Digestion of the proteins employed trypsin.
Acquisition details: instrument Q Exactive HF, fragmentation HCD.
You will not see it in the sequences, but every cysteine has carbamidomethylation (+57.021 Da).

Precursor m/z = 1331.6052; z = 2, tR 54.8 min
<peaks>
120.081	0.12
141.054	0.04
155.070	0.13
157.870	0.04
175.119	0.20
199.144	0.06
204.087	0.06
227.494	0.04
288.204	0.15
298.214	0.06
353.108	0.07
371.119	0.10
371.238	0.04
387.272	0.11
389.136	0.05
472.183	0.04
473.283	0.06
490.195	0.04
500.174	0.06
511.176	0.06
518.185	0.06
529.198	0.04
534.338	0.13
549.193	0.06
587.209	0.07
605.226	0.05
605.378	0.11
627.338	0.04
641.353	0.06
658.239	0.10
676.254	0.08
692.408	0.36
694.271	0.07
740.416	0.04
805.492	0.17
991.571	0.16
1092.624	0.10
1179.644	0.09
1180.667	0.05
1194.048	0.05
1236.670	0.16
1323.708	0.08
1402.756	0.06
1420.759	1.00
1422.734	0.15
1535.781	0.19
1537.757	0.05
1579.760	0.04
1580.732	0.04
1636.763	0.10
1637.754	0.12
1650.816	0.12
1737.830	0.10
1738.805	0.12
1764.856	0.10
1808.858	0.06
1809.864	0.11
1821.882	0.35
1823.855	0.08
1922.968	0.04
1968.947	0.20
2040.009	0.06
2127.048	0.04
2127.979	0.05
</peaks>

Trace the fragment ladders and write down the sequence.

A precursor at m/z 1331.6052 with charge 2+ means a neutral mass of 2661.196 Da.

y series | from C-terminus | start H2O + H+ (19.018):
y1 175.119: +156.101 = R
y2 288.204: +113.085 = L/I
y3 387.272: +99.068 = V
y4 534.338: +147.066 = F
y5 605.378: +71.040 = A
y6 692.408: +87.030 = S
y7 805.492: +113.084 = L/I
y8 991.571: +186.079 = W
y9 1092.624: +101.053 = T
y10 1179.644: +87.020 = S
y11 1236.670: +57.026 = G
y12 1323.708: +87.038 = S
y13 1420.759: +97.051 = P
y14 1535.781: +115.022 = D
y15 1650.816: +115.035 = D
y16 1764.856: +114.040 = N
y17 1821.882: +57.026 = G
y18 1968.947: +147.065 = F
Spacing between the final y ion and MH+: 693.26 = a gap, not read here

Here is the b series, read from the N-terminus and starting from a proton (1.007):
b 389.136: +388.129 = a gap, not read here
b 694.271: +305.135 = a gap, not read here

These steps get as far as [388.129 Da][305.135 Da]FGNDDPSGSTWLSAFVLR, leaving the gaps open. Any L could be I.

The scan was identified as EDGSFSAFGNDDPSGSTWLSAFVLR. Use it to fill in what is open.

The gap of 388.129 is EDGS, calculated 388.123.
The gap of 305.135 is FSA, calculated 305.138.
Whole peptide: calculated 2661.198 Da, measured 2661.196.

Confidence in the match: confident, 99%
Peak identities: y1 175.119; y2 288.204; y3 387.272; y4 534.338; y5 605.378; y6 692.408; y7 805.492; y8 991.571; y9 1092.624; y10 1179.644; y11 1236.670; y12 1323.708; y13 1420.759; y14 1535.781; y15 1650.816; y16 1764.856; y17 1821.882; y18 1968.947; y19 2040.009; b4 389.136; b7 694.271; y13-18 1402.756; b4-18 371.119; b5-18 518.185; b6-18 605.226; b7-18 676.254; Imm-F 120.081